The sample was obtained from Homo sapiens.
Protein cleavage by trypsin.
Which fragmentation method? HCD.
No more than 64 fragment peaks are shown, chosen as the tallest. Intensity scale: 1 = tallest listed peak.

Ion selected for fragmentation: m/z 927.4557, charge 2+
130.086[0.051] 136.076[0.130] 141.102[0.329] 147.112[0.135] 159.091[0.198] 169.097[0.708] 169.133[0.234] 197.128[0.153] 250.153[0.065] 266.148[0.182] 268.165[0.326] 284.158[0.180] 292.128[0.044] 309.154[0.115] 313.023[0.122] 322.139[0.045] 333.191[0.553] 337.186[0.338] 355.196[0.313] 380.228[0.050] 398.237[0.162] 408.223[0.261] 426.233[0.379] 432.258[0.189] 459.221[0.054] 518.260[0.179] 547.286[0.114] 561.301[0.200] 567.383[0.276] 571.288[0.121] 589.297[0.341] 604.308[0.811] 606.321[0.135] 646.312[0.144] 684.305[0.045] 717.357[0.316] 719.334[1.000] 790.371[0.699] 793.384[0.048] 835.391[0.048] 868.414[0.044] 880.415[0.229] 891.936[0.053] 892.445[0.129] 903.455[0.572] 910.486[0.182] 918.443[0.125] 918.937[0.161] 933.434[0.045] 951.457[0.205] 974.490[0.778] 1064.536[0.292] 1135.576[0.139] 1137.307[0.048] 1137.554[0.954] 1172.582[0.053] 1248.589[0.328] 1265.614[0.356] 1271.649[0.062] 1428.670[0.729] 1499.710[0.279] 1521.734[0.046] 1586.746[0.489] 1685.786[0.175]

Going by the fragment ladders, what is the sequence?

The precursor has m/z 927.4557 and charge 2+, which gives a neutral mass of 1852.897 Da.

Take water plus a proton (19.018) as the start and read the y series from the C-terminus:
y1 147.112: +128.094 = K
y2 333.191: +186.079 = W
y3 432.258: +99.067 = V
y4 547.286: +115.028 = D
y5 604.308: +57.022 = G
y6 719.334: +115.026 = tentatively D
y7 790.371: +71.037 = A
y8 903.455: +113.084 = L/I
y9 974.490: +71.035 = A
y10 1137.554: +163.064 = Y
y11 1265.614: +128.060 = Q
y12 1428.670: +163.056 = Y
y13 1499.710: +71.040 = A
y14 1586.746: +87.036 = S
Final y -> MH+: 267.16 = a gap that this step does not resolve

From the N-terminus, the b series, with one proton (1.007) as its origin:
b2 169.097: +168.090 = perhaps A + P (order unknown)
b3 268.165: +99.068 = V
b4 355.196: +87.031 = S
b5 426.233: +71.037 = A
b6 589.297: +163.064 = Y
b7 717.357: +128.060 = Q
b8 880.415: +163.058 = Y
b9 951.457: +71.042 = A
b10 1064.536: +113.079 = L/I
b11 1135.576: +71.040 = A

Result: [168.090 Da]VSAYQYALA[115.026 Da]GDVWK, incomplete where a mass is shown. Mass does not tell L from I, so L stands for either.

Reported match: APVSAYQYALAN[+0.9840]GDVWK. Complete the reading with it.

The gap of 168.090 is AP, calculated 168.090.
The gap of 115.026 is N[+0.9840], calculated 115.027.
The whole peptide comes to 1852.900 Da, against 1852.897 measured.

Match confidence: confident
Peaks accounted for:
y_6 719.334
y_10 1137.554
y_5 604.308
y_9 974.490
y_12 1428.670
b_2 169.097
y_7 790.371
y_8 903.455
y_2 333.191
y_14 1586.746
b_5 426.233
y_11 1265.614
b_6 589.297
b_4-H2O 337.186
a_2 141.102
y_11-NH3 1248.589
b_3 268.165
b_7 717.357
b_4 355.196
b_10 1064.536
y_13 1499.710
b_5-H2O 408.223
internal PV-CO 169.133
b_8 880.415
b_9 951.457
a_6 561.301
W immonium 159.091
y_3 432.258
internal PVS-H2O 266.148
internal PVS 284.158
internal PVSAY 518.260
a_5 398.237
precursor-NH3²⁺ 918.937
internal PV 197.128
b_11 1135.576
y_1 147.112
Y immonium 136.076
precursor-H2O²⁺ 918.443
b_6-H2O 571.288
y_4 547.286
b_3-H2O 250.153
y_16²⁺ 891.936
y_1-NH3 130.086
internal SAY 322.139
internal YQ 292.128